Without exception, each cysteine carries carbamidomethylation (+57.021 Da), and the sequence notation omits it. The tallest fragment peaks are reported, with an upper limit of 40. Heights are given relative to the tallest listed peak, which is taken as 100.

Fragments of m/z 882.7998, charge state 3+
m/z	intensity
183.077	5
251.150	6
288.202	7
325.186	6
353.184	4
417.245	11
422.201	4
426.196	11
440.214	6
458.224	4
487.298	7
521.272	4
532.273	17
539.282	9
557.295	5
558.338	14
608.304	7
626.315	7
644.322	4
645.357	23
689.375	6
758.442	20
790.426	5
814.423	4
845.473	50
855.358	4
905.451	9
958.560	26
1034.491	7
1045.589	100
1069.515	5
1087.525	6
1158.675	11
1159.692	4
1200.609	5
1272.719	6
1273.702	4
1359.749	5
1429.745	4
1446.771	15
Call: EAGLSVSVATDGLSSNISLSLLDELR
Assignment confidence: very strong
Mods: none
Formula: C112H192N30O43
Monoisotopic mass: 2645.3760 Da
Precursor error: +0.6 ppm
Matched intensity: 79%
Cleavages seen: 17 of 25
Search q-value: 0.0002
Protein's organism: Helicobacter pylori
Precursor neutral mass: 2645.378 Da
Residues the ladder does not order: E1-S5, V8-A9, T10-G12, L25-R26
Marked peaks:
183.077	5	b2-H2O
251.150	6	?
288.202	7	y2
325.186	6	?
353.184	4	b4-H2O
417.245	11	y3
422.201	4	?
426.196	11	?
440.214	6	b5-H2O
458.224	4	b5
487.298	7	?
521.272	4	?
532.273	17	y4
539.282	9	b6-H2O
557.295	5	b6
558.338	14	?
608.304	7	?
626.315	7	b7-H2O
644.322	4	b7
645.357	23	y5
689.375	6	?
758.442	20	y6
790.426	5	?
814.423	4	b9
845.473	50	y7
855.358	4	?
905.451	9	?
958.560	26	y8
1034.491	7	?
1045.589	100	y9
1069.515	5	b12-H2O
1087.525	6	b12
1158.675	11	y10
1159.692	4	?
1200.609	5	b13
1272.719	6	y11
1273.702	4	?
1359.749	5	y12
1429.745	4	y13-NH3
1446.771	15	y13

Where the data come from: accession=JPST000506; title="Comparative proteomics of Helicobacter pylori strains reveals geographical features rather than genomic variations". Experimental condition: organism: Helicobacter pylori. Protease for the digest: trypsin.